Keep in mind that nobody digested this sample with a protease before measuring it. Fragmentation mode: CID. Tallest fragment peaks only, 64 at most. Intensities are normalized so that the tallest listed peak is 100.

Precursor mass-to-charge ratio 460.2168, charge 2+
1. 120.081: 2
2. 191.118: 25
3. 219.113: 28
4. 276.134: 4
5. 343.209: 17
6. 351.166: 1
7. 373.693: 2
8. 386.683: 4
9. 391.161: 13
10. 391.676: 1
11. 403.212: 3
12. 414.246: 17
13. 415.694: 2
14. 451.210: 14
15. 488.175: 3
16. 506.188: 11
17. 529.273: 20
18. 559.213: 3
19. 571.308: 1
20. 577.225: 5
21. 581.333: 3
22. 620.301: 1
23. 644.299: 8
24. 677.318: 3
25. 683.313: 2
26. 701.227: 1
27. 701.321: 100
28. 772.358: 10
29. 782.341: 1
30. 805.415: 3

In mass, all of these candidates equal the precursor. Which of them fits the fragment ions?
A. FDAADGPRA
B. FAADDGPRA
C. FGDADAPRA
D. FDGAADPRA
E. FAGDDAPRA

Choice E, FAGDDAPRA. Compare the matched b and y ions: 5 for A, 8 for B, 9 for C, 7 for D and 14 for E.

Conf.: 0.99
Marked peaks: 120.081 immonium F, 191.118 a2+, 219.113 b2+, 276.134 b3+, 343.209 y3+, 351.166 y7++, 386.683 y8++, 391.161 b4+, 414.246 y4+, 415.694 b8++, 451.210 precursor-H2O++, 488.175 b5-H2O+, 506.188 b5+, 529.273 y5+, 559.213 b6-H2O+, 577.225 b6+, 644.299 y6+, 683.313 y7-H2O+, 701.321 y7+, 772.358 y8+